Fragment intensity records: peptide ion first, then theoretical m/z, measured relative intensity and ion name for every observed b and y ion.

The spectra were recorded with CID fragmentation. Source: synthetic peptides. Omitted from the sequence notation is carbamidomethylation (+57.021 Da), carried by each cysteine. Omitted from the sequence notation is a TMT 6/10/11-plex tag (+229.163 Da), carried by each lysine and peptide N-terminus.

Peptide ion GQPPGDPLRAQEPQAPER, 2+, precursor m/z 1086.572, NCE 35
• 415.250=1400 "b2"
• 512.303=100 "b3"
• 666.377=100 "b5"
• 696.373=1700 "y12^2"
• 697.363=2700 "y6"
• 781.404=9702 "b6"
• 782.397=2200 "y14^2"
• 826.405=100 "y7"
• 879.450=800 "y16^2"
• 886.468=200 "b15^2"
• 934.994=200 "b16^2"
• 943.479=100 "y17^2"
• 954.464=200 "y8"
• 991.541=200 "b8"
• 999.516=500 "b17^2"
• 1025.501=500 "y9"
• 1147.642=200 "b9"
• 1218.679=500 "b10"
• 1346.738=100 "b11"
• 1391.739=10000 "y12"
• 1475.780=1600 "b12"
• 1700.892=100 "b14"
• 1771.929=200 "b15"
• 1998.024=600 "b17"

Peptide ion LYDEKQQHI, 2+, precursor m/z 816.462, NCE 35
• 269.161=200 "y2"
• 343.254=600 "b1"
• 506.318=400 "b2"
• 525.278=100 "y4"
• 554.326=100 "b5^2"
• 618.355=900 "b6^2"
• 621.345=4900 "b3"
• 645.338=400 "y8^2"
• 682.385=3501 "b7^2"
• 750.914=10000 "b8^2"
• 882.536=800 "y5"
• 1011.578=3301 "y6"
• 1107.645=300 "b5"
• 1126.605=500 "y7"
• 1235.704=500 "b6"
• 1289.669=700 "y8"
• 1363.762=700 "b7"

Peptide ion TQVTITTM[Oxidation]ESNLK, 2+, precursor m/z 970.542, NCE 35
• 376.276=3333 "y1"
• 459.276=3333 "b2"
• 558.345=6665 "b3"
• 659.393=6665 "b4"
• 690.435=6665 "y4"
• 772.477=10000 "b5"
• 819.477=3333 "y5"
• 873.524=3333 "b6"
• 1168.608=6665 "y8"
• 1382.740=3333 "y10"

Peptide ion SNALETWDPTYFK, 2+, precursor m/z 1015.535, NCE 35
• 376.276=600 "y1"
• 431.245=400 "b2"
• 502.282=800 "b3"
• 523.344=800 "y2"
• 615.366=900 "b4"
• 686.407=500 "y3"
• 744.409=1801 "b5"
• 787.455=200 "y4"
• 845.457=1000 "b6"
• 884.508=10000 "y5"
• 999.535=700 "y6"
• 1031.536=300 "b7"
• 1146.563=7598 "b8"
• 1185.614=600 "y7"
• 1286.662=1000 "y8"
• 1344.663=200 "b10"
• 1415.704=500 "y9"
• 1507.727=200 "b11"
• 1528.788=200 "y10"
• 1599.826=100 "y11"
• 1654.795=200 "b12"

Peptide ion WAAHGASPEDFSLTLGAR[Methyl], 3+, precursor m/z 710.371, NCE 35
• 260.172=200 "y2"
• 317.193=1200 "y3"
• 348.195=2900 "b4^2"
• 366.224=200 "y7^2"
• 376.706=5801 "b5^2"
• 412.224=5601 "b6^2"
• 416.250=500 "b1"
• 430.277=1600 "y4"
• 455.740=7500 "b7^2"
• 487.287=1100 "b2"
• 497.272=200 "y9^2"
• 504.267=1200 "b8^2"
• 531.325=3899 "y5"
• 558.324=4800 "b3"
• 561.793=300 "y10^2"
• 568.788=2100 "b9^2"
• 610.320=9199 "y11^2"
• 626.301=10000 "b10^2"
• 644.409=8799 "y6"
• 653.836=2500 "y12^2"
• 689.354=6802 "y13^2"
• 695.383=5801 "b4"
• 699.836=2600 "b11^2"
• 717.865=200 "y14^2"
• 731.441=5098 "y7"
• 743.352=2900 "b12^2"
• 752.404=800 "b5"
• 786.394=1500 "y15^2"
• 799.894=1300 "b13^2"
• 821.913=400 "y16^2"
• 823.441=2900 "b6"
• 850.418=1000 "b14^2"
• 857.431=400 "y17^2"
• 878.509=4900 "y8"
• 906.960=400 "b15^2"
• 910.473=4299 "b7"
• 935.470=1000 "b16^2"
• 970.989=1400 "b17^2"
• 993.536=3201 "y9"
• 1122.579=1000 "y10"
• 1136.569=100 "b9"
• 1219.632=6699 "y11"
• 1251.596=100 "b10"
• 1306.664=2000 "y12"
• 1377.701=400 "y13"
• 1434.722=600 "y14"

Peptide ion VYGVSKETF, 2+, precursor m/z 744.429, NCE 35
• 329.239=3799 "b1"
• 492.302=2200 "b2"
• 546.845=2200 "b6^2"
• 549.323=2100 "b3"
• 580.313=200 "y8^2"
• 611.366=7798 "b7^2"
• 648.392=2700 "b4"
• 661.890=5498 "b8^2"
• 735.424=2500 "b5"
• 753.434=900 "y4"
• 840.466=4099 "y5"
• 939.535=1200 "y6"
• 996.556=5000 "y7"
• 1159.620=10000 "y8"

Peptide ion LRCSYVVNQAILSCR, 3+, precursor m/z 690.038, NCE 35
• 335.150=833 "y2"
• 343.254=4583 "b1"
• 373.713=417 "b4^2"
• 422.182=2500 "y3"
• 455.244=1666 "b5^2"
• 499.355=2500 "b2"
• 504.779=3750 "b6^2"
• 530.782=417 "y9^2"
• 535.266=4583 "y4"
• 554.313=5000 "b7^2"
• 611.334=4583 "b8^2"
• 648.350=6250 "y5"
• 659.386=1250 "b3"
• 661.848=3333 "y11^2"
• 675.364=10000 "b9^2"
• 705.364=1250 "y12^2"
• 710.882=7085 "b10^2"
• 719.387=5835 "y6"
• 746.418=417 "b4"
• 767.424=4583 "b11^2"
• 785.379=1666 "y13^2"
• 823.966=2084 "b12^2"
• 847.445=4167 "y7"
• 863.430=7085 "y14^2"
• 867.482=833 "b13^2"
• 909.481=1666 "b5"
• 947.497=5415 "b14^2"
• 961.488=3333 "y8"
• 1008.550=1666 "b6"
• 1060.557=833 "y9"
• 1107.618=1250 "b7"
• 1221.661=1250 "b8"
• 1349.720=417 "b9"

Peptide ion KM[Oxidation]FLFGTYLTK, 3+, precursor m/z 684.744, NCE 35
• 376.276=3999 "y1"
• 441.270=2000 "b3^2"
• 477.323=10000 "y2"
• 497.812=6001 "b4^2"
• 571.346=7998 "b5^2"
• 590.407=10000 "y3"
• 599.857=3999 "b6^2"
• 650.380=7998 "b7^2"
• 731.912=6001 "b8^2"
• 753.471=6001 "y4"
• 788.454=7998 "b9^2"
• 838.978=3999 "b10^2"
• 854.518=2000 "y5"
• 911.540=6001 "y6"
• 1058.608=3999 "y7"

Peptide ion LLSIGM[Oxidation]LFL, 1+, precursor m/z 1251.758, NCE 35
• 456.338=5884 "b2"
• 543.370=9116 "b3"
• 596.311=294 "y5"
• 656.454=9414 "b4"
• 709.395=588 "y6"
• 713.476=7061 "b5"
• 796.427=6763 "y7"
• 860.511=9116 "b6"
• 909.511=10000 "y8"
• 973.595=9707 "b7"
• 1120.664=9414 "b8"

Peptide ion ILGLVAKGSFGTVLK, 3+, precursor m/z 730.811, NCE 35
• 343.254=2300 "b1"
• 376.276=2500 "y1"
• 456.338=1500 "b2"
• 489.360=2300 "y2"
• 490.803=600 "y7^2"
• 513.360=1500 "b3"
• 577.407=2800 "b7^2"
• 588.428=1200 "y3"
• 605.918=1100 "b8^2"
• 626.444=2700 "b4"
• 649.434=2500 "b9^2"
• 689.476=900 "y4"
• 697.942=1200 "y9^2"
• 733.461=1000 "y10^2"
• 746.497=1700 "y5"
• 751.479=1100 "b11^2"
• 782.995=1500 "y11^2"
• 796.549=900 "b6"
• 802.003=1600 "b12^2"
• 839.537=600 "y12^2"
• 851.537=2500 "b13^2"
• 868.048=3201 "y13^2"
• 893.566=1400 "y6"
• 908.079=1500 "b14^2"
• 924.590=10000 "y14^2"
• 980.598=2500 "y7"
• 1037.619=2200 "y8"
• 1153.807=200 "b7"
• 1394.877=200 "y9"
• 1465.914=200 "y10"

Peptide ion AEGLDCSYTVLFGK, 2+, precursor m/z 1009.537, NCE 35
• 301.207=400 "b1"
• 376.276=4800 "y1"
• 430.250=2100 "b2"
• 433.297=3501 "y2"
• 487.271=1300 "b3"
• 528.818=900 "y7^2"
• 572.334=2000 "y8^2"
• 580.366=3601 "y3"
• 600.355=1600 "b4"
• 693.450=5000 "y4"
• 715.382=10000 "b5"
• 792.518=2300 "y5"
• 794.916=900 "y12^2"
• 875.413=1300 "b6"
• 893.566=2600 "y6"
• 962.445=2100 "b7"
• 1056.629=2000 "y7"
• 1125.508=1100 "b8"
• 1143.661=2100 "y8"
• 1226.556=2400 "b9"
• 1303.692=7100 "y9"
• 1325.625=2800 "b10"
• 1418.719=1200 "y10"
• 1438.708=3301 "b11"
• 1531.803=1100 "y11"
• 1585.777=2100 "b12"
• 1588.824=1899 "y12"
• 1642.798=1200 "b13"
• 1717.867=400 "y13"

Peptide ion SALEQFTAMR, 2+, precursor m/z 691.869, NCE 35
• 306.159=323 "y2"
• 317.202=3440 "b1"
• 377.197=1505 "y3"
• 388.239=3333 "b2"
• 441.711=215 "y7^2"
• 478.244=1290 "y4"
• 498.253=215 "y8^2"
• 501.323=4839 "b3"
• 533.771=323 "y9^2"
• 625.313=2795 "y5"
• 630.366=10000 "b4"
• 753.371=7744 "y6"
• 758.425=7310 "b5"
• 882.414=4087 "y7"
• 905.493=3765 "b6"
• 995.498=4087 "y8"
• 1006.541=3765 "b7"
• 1066.535=4087 "y9"
• 1077.578=4087 "b8"
• 1208.618=3547 "b9"

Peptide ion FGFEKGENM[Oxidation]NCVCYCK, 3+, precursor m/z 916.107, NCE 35
• 376.276=100 "y1"
• 536.306=200 "y2"
• 627.350=300 "b7^2"
• 684.372=200 "b8^2"
• 699.370=200 "y3"
• 710.371=200 "b4"
• 859.400=600 "y4"
• 894.926=10000 "b11^2"
• 944.460=200 "b12^2"
• 958.469=200 "y5"
• 1018.975=100 "y12^2"
• 1024.476=100 "b13^2"
• 1118.499=100 "y6"
• 1185.541=200 "y15^2"
• 1253.693=100 "b7"

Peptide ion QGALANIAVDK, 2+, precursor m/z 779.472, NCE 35
• 358.229=2100 "b1"
• 376.276=10000 "y1"
• 415.250=1400 "b2"
• 486.287=3799 "b3"
• 491.303=2600 "y2"
• 572.350=200 "y9^2"
• 590.371=2000 "y3"
• 599.371=4099 "b4"
• 661.408=4800 "y4"
• 670.409=2900 "b5"
• 784.451=3000 "b6"
• 888.535=3101 "y6"
• 897.536=4199 "b7"
• 959.572=3999 "y7"
• 968.573=2900 "b8"
• 1067.641=2400 "b9"
• 1072.656=2500 "y8"
• 1143.693=700 "y9"
• 1182.668=8901 "b10"
• 1200.715=4099 "y10"